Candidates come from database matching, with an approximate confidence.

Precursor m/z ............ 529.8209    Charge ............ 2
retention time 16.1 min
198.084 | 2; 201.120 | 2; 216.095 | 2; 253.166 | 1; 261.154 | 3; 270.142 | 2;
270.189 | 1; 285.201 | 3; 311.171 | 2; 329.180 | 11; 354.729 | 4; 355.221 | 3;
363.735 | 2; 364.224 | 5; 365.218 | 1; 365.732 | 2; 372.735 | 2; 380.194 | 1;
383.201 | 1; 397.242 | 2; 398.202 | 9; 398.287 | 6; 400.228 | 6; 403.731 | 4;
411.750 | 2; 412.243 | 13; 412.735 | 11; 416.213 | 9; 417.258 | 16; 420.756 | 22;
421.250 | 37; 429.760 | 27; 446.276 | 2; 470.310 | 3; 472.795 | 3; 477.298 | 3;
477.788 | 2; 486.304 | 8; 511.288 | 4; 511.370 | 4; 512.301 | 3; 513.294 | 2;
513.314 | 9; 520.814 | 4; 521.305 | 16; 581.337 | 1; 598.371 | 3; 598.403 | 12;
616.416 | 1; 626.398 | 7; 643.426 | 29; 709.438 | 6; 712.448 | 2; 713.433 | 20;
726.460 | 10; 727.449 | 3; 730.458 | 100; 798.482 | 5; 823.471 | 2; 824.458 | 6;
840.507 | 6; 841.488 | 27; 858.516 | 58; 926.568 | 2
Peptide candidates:
1) SLQSILRKN, probability 99%
Mods: none
Mass error: +2.7 ppm
Matched intensity: 80%
Bond coverage: 7 of 8
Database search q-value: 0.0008
Protein: Neuroendocrine convertase 2 (Pcsk2, P21661)
Position in protein: 629-637
Assignments:
201.120,b2
261.154,y2
285.201,internal-RK
311.171,b3-H2O
329.180,b3
365.732,y6++
398.202,b4-H2O
398.287,internal-LRK
400.228,y3-NH3
416.213,b4
417.258,y3
420.756,y7-H2O++
421.250,y7-NH3++
429.760,y7++
470.310,internal-SILR
477.298,y8-H2O++
477.788,y8-NH3++
486.304,y8++
511.288,b5-H2O
511.370,internal-ILRK
513.314,y4-NH3
520.814,parent-H2O++
521.305,parent-NH3++
626.398,y5-NH3
643.426,y5
712.448,y6-H2O
713.433,y6-NH3
730.458,y6
798.482,b7
840.507,y7-H2O
841.488,y7-NH3
858.516,y7
926.568,b8

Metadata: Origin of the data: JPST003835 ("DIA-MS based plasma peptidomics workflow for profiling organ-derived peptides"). Source organism: Mus musculus. Sample details: material: pancreas; extract: endogenous peptide extract. Digestion: none; peptides measured without protease treatment. The experiment used timsTOF HT as its mass spectrometer.